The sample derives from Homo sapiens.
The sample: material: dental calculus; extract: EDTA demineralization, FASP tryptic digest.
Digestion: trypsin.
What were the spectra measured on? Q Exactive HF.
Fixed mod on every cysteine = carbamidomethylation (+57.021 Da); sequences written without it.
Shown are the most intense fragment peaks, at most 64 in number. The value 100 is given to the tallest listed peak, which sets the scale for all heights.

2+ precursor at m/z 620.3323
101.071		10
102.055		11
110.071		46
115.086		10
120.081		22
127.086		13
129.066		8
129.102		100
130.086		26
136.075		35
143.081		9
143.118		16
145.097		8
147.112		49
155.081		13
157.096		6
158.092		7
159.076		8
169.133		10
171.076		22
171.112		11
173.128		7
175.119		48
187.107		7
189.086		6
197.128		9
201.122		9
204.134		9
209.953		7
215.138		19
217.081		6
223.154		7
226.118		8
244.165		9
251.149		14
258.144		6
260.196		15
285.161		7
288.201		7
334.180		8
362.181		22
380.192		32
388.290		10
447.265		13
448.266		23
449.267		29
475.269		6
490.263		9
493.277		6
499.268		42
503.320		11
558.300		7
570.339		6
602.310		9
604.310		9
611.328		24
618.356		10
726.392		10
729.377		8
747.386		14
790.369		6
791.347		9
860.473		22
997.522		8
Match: EIHLEN[Deamidated]N[Deamidated]KLK
Match confidence: confident, 99%
Lower-ranked matches: none found
Precursor mass error: -0.5 ppm
Matched intensity: 51%
From protein: Asporin (ASPN, Q9BXN1)
Taxon: Homo sapiens
Order taken from the database: E1-I2, E5-N6
Ion assignments:
129.10,y1-H2O
147.11,y1
110.07,immonium H
499.27,y8²⁺
380.19,b3
130.09,y1-NH3
611.33,precursor-H2O²⁺
362.18,b3-H2O
860.47,y7
215.14,a2
260.20,y2
251.15,IH internal
747.39,y6
503.32,y4
102.06,a1
388.29,y3
490.26,y8-H2O²⁺
604.31,b5-H2O
729.38,y6-H2O
997.52,y8
223.15,IH-CO internal
493.28,b4
475.27,b4-H2O